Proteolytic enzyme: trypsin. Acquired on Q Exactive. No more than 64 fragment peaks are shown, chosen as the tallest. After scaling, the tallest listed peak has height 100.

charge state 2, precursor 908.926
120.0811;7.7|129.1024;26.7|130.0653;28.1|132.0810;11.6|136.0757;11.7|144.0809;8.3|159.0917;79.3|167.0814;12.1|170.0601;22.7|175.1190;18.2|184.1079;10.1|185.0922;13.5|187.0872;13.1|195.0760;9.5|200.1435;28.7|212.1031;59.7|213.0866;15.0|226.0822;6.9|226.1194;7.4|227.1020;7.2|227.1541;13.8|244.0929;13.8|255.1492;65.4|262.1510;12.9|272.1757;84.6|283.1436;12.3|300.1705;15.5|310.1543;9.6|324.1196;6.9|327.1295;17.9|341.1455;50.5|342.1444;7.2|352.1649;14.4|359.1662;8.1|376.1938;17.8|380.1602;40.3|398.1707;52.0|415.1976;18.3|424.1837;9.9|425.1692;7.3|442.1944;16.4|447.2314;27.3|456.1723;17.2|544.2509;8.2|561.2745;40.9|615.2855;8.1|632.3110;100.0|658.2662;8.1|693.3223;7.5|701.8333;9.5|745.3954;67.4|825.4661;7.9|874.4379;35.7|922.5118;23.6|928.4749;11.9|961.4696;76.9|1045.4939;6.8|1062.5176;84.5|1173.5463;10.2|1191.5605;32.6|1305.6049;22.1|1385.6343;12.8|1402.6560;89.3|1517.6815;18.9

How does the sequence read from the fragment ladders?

The precursor is at m/z 908.926, its charge is 2+, and its neutral mass is 1815.837 Da.

y ions in order from the C-terminus, measured from water plus a proton (19.018):
y1 175.1190: +156.1012 = R
y2 262.1510: +87.0320 = S
y3 376.1938: +114.0428 = N
y4 447.2314: +71.0376 = A
y5 561.2745: +114.0431 = N
y6 632.3110: +71.0365 = A
y7 745.3954: +113.0844 = L/I
y8 874.4379: +129.0425 = E
y9 961.4696: +87.0317 = S
y10 1062.5176: +101.0480 = T
y11 1191.5605: +129.0429 = E
y12 1305.6049: +114.0444 = N
y13 1402.6560: +97.0511 = P
y14 1517.6815: +115.0255 = D
Remainder from the last y ion to MH+: 299.16 = a gap, perhaps L/I + W

b ions: N-terminus first, starting mass one proton (1.007):
b2 300.1705: +299.1632 = a gap, perhaps L/I + W
b3 415.1976: +115.0271 = D

So far the sequence reads (299.1632 Da)DPNETSELANANSR, with masses in place of the unread parts. L = Leu or Ile.

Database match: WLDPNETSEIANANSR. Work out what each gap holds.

WL weighs 299.163, for the gap of 299.1632.
Total: 1815.839 Da calculated, 1815.837 Da from the precursor.

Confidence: almost certain, 99%
Peak annotations:
159.09 immonium W
175.12 y1
184.11 internal-PN-28
185.09 internal-DP-28
212.10 internal-PN
213.09 internal-DP
226.08 internal-NE-18
244.09 internal-NE
262.15 y2
272.18 a2
300.17 b2
327.13 internal-DPN
341.15 internal-PNE
359.17 y3-17
376.19 y3
415.20 b3
442.19 internal-PNET
447.23 y4
456.17 internal-DPNE
544.25 y5-17
561.27 y5
615.29 y6-17
632.31 y6
658.27 internal-PNETSE
693.32 y13-17(2+)
701.83 y13(2+)
745.40 y7
874.44 y8
961.47 y9
1045.49 y10-17
1062.52 y10
1173.55 y11-18
1191.56 y11
1305.60 y12
1385.63 y13-17
1402.66 y13
1517.68 y14